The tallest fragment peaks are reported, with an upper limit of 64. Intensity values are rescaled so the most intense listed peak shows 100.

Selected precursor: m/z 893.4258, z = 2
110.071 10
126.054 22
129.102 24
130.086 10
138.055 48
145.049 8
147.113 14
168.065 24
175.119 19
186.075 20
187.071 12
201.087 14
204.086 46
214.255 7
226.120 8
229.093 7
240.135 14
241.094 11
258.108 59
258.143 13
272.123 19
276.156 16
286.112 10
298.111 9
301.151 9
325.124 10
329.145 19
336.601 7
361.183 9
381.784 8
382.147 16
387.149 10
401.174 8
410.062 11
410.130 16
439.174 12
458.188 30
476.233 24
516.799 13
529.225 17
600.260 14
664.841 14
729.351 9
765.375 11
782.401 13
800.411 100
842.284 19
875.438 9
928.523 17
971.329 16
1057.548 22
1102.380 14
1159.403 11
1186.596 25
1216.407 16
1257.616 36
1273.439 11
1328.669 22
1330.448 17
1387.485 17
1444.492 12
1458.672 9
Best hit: ADAAEAAEEKPQVAEEK
Certainty: secure, 99%
Modified residues: none
Monoisotopic mass: 1784.8428 Da
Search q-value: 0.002
From protein: Uncharacterized protein (DPMN_005101, A0A9D4MPN3)
Measured neutral mass: 1784.837 Da
Peptide ends: one end was not made by the enzyme
Annotated peaks: y1 (147.11), y2 (276.16), y4 (476.23), y7 (800.41), y8 (928.52), y9 (1057.55), y10 (1186.60), y11 (1257.62), y12 (1328.67), y12(2+) (664.84), y13(2+) (729.35), b2 (187.07), b3 (258.11), b4 (329.15), b5 (458.19), b6 (529.23), b7 (600.26), y1-H2O (129.10), y1-NH3 (130.09), y2-H2O (258.14), y7-H2O (782.40), a4 (301.15), AE internal (201.09), PQ internal (226.12), AAE internal (272.12), DAAE internal (387.15)

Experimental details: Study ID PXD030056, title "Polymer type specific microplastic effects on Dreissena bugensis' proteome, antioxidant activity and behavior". The material is from Dreissena rostriformis bugensis. Experimental condition: material: digestive gland. The digest was prepared with trypsin. Acquisition instrument: Q Exactive HF-X.